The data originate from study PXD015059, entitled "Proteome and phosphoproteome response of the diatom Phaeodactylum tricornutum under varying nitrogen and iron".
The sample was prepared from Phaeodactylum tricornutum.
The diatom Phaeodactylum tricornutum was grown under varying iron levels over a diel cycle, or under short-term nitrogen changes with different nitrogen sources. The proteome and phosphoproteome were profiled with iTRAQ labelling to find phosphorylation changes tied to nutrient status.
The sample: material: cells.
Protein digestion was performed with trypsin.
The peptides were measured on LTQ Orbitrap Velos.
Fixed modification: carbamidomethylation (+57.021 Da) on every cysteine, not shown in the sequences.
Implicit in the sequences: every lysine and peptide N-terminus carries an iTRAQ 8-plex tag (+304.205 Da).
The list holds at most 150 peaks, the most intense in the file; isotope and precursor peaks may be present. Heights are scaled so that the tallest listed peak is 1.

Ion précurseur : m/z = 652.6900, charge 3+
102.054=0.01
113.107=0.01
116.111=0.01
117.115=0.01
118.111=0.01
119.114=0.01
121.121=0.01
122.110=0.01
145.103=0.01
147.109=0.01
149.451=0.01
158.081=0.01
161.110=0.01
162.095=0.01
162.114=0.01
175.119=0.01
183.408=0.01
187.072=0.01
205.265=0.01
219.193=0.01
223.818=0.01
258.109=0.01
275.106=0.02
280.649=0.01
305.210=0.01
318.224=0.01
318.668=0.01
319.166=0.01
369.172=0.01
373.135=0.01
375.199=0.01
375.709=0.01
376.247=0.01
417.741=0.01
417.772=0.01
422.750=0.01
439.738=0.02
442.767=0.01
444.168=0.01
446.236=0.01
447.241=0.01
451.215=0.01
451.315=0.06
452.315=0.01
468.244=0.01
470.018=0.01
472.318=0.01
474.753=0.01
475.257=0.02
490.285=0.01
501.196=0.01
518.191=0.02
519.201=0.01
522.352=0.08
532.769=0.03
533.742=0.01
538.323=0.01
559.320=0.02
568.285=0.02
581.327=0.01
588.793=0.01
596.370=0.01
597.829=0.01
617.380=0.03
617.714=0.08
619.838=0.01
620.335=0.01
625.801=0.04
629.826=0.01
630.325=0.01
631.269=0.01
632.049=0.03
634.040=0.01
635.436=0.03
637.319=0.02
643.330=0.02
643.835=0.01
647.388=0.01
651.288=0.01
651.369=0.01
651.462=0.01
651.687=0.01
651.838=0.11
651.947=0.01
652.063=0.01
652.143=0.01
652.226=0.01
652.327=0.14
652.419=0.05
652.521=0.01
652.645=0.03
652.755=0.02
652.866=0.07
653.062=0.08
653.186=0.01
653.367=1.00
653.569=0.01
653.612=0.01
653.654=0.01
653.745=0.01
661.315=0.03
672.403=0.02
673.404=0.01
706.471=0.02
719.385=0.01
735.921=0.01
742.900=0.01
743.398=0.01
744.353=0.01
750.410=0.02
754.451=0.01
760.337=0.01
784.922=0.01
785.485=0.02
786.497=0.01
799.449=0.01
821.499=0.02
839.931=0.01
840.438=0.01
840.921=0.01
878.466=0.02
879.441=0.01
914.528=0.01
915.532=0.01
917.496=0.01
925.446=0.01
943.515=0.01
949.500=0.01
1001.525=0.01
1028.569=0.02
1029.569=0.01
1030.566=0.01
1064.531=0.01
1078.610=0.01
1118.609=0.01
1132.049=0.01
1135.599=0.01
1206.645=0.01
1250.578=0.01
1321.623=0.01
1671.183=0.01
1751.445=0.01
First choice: ANM(+15.99)IQADADALAK [secure]
Modified residues: oxidation on M3 | Chemical formula: C69[13C]14H142N22[15N]2O27S | Calculated monoisotopic mass: 1955.0607 Da | Precursor mass error: -6.4 ppm | Backbone bonds with an ion: 12 of 12 | Source protein: Myosin 29 (C6JVY2) | Species: Phaeodactylum tricornutum | Precursor neutral mass: 1955.048 Da | Order taken from the database: none
Peaks accounted for:
- y1, 451.315
- y2, 522.352
- y3, 635.436
- y3^2+, 318.224
- y4, 706.471
- y5, 821.499
- y8, 1078.610
- y9, 1206.645
- b1, 376.247
- b2, 490.285
- b3, 637.319
- b4, 750.410
- b5, 878.466
- b6, 949.500
- b7, 1064.531
- b9, 1250.578
- b10, 1321.623
- int. ADA, 258.109
- int. ADAD, 373.135
- tag ion, 305.210
- reporter ion, 113.107
- reporter ion, 116.111
- reporter ion, 117.115
- reporter ion, 118.111
- reporter ion, 119.114
- reporter ion, 121.121
- y1 13C, 452.315